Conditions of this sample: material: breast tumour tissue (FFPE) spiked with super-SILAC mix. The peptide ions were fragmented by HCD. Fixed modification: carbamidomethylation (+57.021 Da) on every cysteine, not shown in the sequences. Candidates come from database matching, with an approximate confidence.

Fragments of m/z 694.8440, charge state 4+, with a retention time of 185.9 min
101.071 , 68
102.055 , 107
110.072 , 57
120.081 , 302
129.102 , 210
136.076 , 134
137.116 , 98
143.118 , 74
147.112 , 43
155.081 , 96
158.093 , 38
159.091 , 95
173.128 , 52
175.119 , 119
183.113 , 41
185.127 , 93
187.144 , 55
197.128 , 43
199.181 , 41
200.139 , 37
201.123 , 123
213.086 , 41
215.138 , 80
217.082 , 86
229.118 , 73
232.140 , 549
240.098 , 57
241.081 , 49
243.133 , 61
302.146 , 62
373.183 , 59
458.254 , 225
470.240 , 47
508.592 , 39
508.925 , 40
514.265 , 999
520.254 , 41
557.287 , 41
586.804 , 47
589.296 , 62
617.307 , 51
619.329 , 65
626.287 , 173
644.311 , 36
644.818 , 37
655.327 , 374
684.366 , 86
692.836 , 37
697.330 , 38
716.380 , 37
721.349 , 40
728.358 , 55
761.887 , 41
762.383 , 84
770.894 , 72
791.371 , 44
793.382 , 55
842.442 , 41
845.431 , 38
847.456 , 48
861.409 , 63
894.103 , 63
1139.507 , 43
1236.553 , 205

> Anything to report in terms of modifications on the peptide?
No modifications to list.

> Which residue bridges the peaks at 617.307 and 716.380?
Subtraction gives 99.073, which matches the residue mass of valine (V) (99.068).

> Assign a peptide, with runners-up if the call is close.
1) PPGFAFVEFEDPRDAADAVRELDGR, firm

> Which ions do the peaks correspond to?
102.06 Imm-E | 120.08 Imm-F | 155.08 PG internal | 158.09 y1-NH3 | 175.12 y1 | 201.12 VE-CO internal | 213.09 DP internal | 215.14 EL-CO internal | 229.12 VE internal | 232.14 y2 | 243.13 EL internal | 458.25 y8++ | 470.24 b5 | 514.27 y14+++ | 520.25 PGFAF internal | 586.80 y11++ | 589.30 y5 | 617.31 b6 | 626.29 PRDAAD internal | 644.31 y12++ | 644.82 y12++ isotope | 716.38 b7 | 761.89 y14-H2O++ | 762.38 y14-NH3++ | 770.89 y14++ | 793.38 y21+++ | 861.41 y23+++ | 1236.55 b11

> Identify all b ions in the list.
b5, b6, b7 and b11.

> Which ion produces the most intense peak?
m/z 514.265 is labelled y14+++, which refers to the last 14 residues (PRDAADAVRELDGR), charge 3+.